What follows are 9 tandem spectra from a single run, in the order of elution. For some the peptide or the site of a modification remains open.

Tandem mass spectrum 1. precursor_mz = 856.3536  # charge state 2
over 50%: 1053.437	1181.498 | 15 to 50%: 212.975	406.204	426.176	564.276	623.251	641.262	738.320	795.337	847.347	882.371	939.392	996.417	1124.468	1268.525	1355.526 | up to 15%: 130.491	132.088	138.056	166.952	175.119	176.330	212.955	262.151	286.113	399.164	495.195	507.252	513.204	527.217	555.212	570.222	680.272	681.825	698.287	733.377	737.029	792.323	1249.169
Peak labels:
y1 175.119
y2 262.151
y4 406.204
b7-H2O 426.176
y5 507.252
b8-H2O 513.204
y12++ 527.217
y6 564.276
b9-H2O 570.222
b10-H2O 641.262
b11-H2O 698.287
y7 738.320
y20++ 792.323
y8 795.337
precursor-H2O++ 847.347
y9 882.371
y10 939.392
y11 996.417
y12 1053.437
y13 1124.468
y14 1181.498
y15 1268.525
Top candidate: AGGGGGSSGAGGGSGC[Propionamide]GTGSSR
Estimated confidence: high
Lower-ranked matches: none
Mass error: -2.9 ppm
Share of listed intensity explained: 76%
From protein: Signal peptidase complex subunit 2 (SPCS2, E1BEI2)
Residues whose order the peaks leave open: A1-G2, G3-S7, G19-S20

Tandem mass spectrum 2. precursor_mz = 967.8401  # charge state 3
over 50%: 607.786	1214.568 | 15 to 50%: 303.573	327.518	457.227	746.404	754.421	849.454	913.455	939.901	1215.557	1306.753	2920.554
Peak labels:
y8++ 457.227
y11++ 607.786
b17++ 746.404
b9 754.421
y8-CH4SO 849.454
y8 913.455
y11 1214.568
b15 1306.753
Top candidate: KAVQGGAAAPVVGTVQGPVPGM[Oxidation]PPM[Oxidation]TQAPR
Estimated confidence: low
Lower-ranked matches: none

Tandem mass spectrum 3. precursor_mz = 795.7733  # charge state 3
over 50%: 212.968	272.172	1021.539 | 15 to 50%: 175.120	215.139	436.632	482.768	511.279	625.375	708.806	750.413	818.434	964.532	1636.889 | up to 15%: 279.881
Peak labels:
y1 175.120
b2 215.139
y2 272.172
y8++ 482.768
y9++ 511.279
y5 625.375
b7 750.413
y8 964.532
y9 1021.539
Top candidate: ITTPTHVPLQYIGPNQPQKPR
Estimated confidence: fairly high
Lower-ranked matches: none
Mass error: +0.7 ppm
Share of listed intensity explained: 69%
From protein: Serine--tRNA ligase, mitochondrial (SARS2, Q9N0F3)
Residues whose order the peaks leave open: I1-T2, T3-V7, P8-I12, P14-Q16, P17-K19

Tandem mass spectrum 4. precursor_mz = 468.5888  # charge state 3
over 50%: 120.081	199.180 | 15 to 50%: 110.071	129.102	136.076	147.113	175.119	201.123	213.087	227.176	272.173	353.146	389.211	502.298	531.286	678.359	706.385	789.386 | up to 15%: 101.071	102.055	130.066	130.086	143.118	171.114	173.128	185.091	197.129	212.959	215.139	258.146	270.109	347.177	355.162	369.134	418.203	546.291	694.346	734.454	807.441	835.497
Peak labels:
imm(Q) 101.071
imm(F) 120.081
y1-H2O 129.102
y1-NH3 130.086
y1 147.113
int. PD-CO 185.091
a2 199.180
int. PD 213.087
b2 227.176
y2-NH3 258.146
int. PDG 270.109
y3 389.211
y4 502.298
y6 706.385
y7 807.441
Top candidate: LLPDGTTGFINQK
Estimated confidence: high
Lower-ranked matches: none
Mass error: -0.8 ppm
Share of listed intensity explained: 52%
From protein: Cytosolic beta-glucosidase (GBA3, A0A3Q1M378)
Residues whose order the peaks leave open: P3-T6, G8-F9, N11-Q12

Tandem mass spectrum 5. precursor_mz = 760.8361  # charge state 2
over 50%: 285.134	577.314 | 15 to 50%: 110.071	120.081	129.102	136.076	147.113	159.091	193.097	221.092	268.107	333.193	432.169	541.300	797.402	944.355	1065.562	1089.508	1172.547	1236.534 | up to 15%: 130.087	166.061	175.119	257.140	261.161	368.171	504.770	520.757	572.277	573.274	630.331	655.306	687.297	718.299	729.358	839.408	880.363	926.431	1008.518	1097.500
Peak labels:
imm(H) 110.071
imm(F) 120.081
y1-H2O 129.102
y1-NH3 130.087
imm(Y) 136.076
y1 147.113
imm(W) 159.091
int. GY-CO 193.097
int. GY 221.092
a2 257.140
b2 285.134
y2 333.193
b3-CH4SO 368.171
b3 432.169
y4 577.314
y10-CH4SO++ 655.306
y10++ 687.297
y6 797.402
b7-CH4SO 880.363
y7 926.431
b7 944.355
y8 1089.508
y9-CH4SO 1172.547
y9 1236.534
Top candidate: FHM[Oxidation]YEGYPFWK
Estimated confidence: high
Lower-ranked matches: none
Mass error: -1.2 ppm
Share of listed intensity explained: 76%
Residues whose order the peaks leave open: G6-Y7, P8-F9

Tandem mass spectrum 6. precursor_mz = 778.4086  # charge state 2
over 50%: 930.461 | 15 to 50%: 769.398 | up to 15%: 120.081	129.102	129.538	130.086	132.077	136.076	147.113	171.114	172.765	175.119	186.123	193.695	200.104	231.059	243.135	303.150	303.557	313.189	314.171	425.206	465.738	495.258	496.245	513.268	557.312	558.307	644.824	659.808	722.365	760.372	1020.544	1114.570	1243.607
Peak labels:
y1 175.119
b2 200.104
int. LE 243.135
b3 313.189
int. ALE 314.171
b4-NH3 425.206
y9++ 465.738
b5-H2O 495.258
b5-NH3 496.245
b5 513.268
precursor-H2O++ 769.398
y9 930.461
y11 1114.570
y12 1243.607
Top candidate: QALEALPQLSSGADR
Estimated confidence: fairly high
Lower-ranked matches: none
Mass error: +1.6 ppm
Share of listed intensity explained: 57%
From protein: Exocyst complex component 2 (EXOC2, E1BDW9)
Residues whose order the peaks leave open: Q1-A2, P7-D14

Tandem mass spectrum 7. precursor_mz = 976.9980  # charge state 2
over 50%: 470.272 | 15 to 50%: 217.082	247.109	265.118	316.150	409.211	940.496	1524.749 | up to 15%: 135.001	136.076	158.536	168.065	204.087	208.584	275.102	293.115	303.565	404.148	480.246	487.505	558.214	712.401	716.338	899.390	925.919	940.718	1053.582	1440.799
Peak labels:
b2 217.082
b3 316.150
y4 470.272
y6 712.401
y8 940.496
y9 1053.582
y14 1524.749
Top candidate: SEVIGDGNQIEVEIPPTR
Estimated confidence: fairly high
Lower-ranked matches: none
Mass error: -1.9 ppm
Share of listed intensity explained: 47%
From protein: Phenylalanine--tRNA ligase beta subunit (FARSB, A0AAA9SPL5)
Residues whose order the peaks leave open: S1-E2, G5-Q9, E11-V12, E13-I14, P15-R18

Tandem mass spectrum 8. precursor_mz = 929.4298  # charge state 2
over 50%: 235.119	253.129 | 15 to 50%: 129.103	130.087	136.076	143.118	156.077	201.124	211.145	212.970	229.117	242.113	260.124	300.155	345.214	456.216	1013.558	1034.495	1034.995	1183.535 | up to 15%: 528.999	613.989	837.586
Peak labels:
y1-H2O 129.103
y1-NH3 130.087
imm(Y) 136.076
a2 201.124
b2 229.117
b3 300.155
y9 1183.535
Top candidate: DIAFEVEDC[Propionamide]DYIVQK
Estimated confidence: low
Lower-ranked matches: none

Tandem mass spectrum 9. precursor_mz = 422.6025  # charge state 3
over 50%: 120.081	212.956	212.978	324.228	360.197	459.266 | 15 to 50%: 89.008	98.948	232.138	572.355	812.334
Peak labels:
y2 232.138
b3 324.228
y3 360.197
y4 459.266
y5 572.355
Top candidate: LPLISVALVQGR
Estimated confidence: fairly high
Lower-ranked matches: none
Mass error: -0.8 ppm
Share of listed intensity explained: 50%
From protein: Ethylmalonyl-CoA decarboxylase (ECHDC1, Q2HJD5)
Residues whose order the peaks leave open: L1-L3, I4-A7, G11-R12

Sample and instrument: The specimen is from Bos taurus. Sample conditions: strain: German Holstein; material: kidney cortex and medulla; medium: total mixed ration, 15% crude protein. The digestion used trypsin. For these measurements the instrument was Q Exactive HF.